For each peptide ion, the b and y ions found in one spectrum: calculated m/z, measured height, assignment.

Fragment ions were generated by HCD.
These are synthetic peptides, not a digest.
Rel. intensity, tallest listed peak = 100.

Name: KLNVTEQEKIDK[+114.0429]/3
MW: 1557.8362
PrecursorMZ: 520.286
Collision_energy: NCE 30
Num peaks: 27
242.186 11 b2
261.156 21 y1
278.676 6 b5++
343.198 3 b6++
356.229 10 b3
376.183 10 y2
407.227 2 b7++
437.735 2 y6++
455.298 36 b4
471.748 3 b8++
489.267 13 y3
535.796 3 b9++
556.345 22 b5
592.338 23 b10++
602.314 24 y9++
617.362 8 y4
649.851 100 b11++
685.388 27 b6
746.404 9 y5
813.446 10 b7
874.463 4 y6
942.489 17 b8
1003.505 3 y7
1070.584 3 b9
1104.553 5 y8
1183.668 3 b10
1203.622 6 y9

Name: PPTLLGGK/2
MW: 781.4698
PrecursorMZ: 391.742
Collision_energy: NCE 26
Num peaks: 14
147.113 5 y1
195.113 3 b2
204.134 3 y2
261.156 8 y3
296.160 1 b3
343.216 67 y7++
374.240 7 y4
409.245 3 b4
487.324 7 y5
522.329 4 b5
579.350 2 b6
588.372 18 y6
636.372 4 b7
685.424 100 y7

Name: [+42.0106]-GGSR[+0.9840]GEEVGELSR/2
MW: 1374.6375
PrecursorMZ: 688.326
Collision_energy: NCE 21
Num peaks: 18
175.119 21 y1
244.093 27 b3
262.151 31 y2
375.235 27 y3
401.178 19 b4
458.199 11 b5
504.278 10 y4
561.299 100 y5
566.783 27 y10++
587.242 8 b6
638.810 26 y12++
660.367 35 y6
716.285 22 b7
789.410 48 y7
815.353 12 b8
918.453 29 y8
975.474 100 y9
1132.559 8 y10

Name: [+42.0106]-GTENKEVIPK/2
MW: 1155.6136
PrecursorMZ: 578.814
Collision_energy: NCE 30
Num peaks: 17
147.113 8 y1
201.087 3 b2
244.166 100 y2
330.130 3 b3
357.250 5 y3
414.253 3 y7++
444.173 2 b4
456.318 2 y4
478.774 1 y8++
529.298 3 y9++
572.267 2 b5
585.361 4 y5
701.310 9 b6
713.456 1 y6
800.378 15 b7
827.499 3 y7
913.463 13 b8

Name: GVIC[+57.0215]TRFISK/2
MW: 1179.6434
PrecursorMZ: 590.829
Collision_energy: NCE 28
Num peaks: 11
147.113 100 y1
234.145 67 y2
456.242 18 y7++
512.784 91 y8++
562.318 45 y9++
751.446 30 y6
834.429 21 b7
911.477 88 y7
947.513 42 b8
1024.561 42 y8
1034.545 33 b9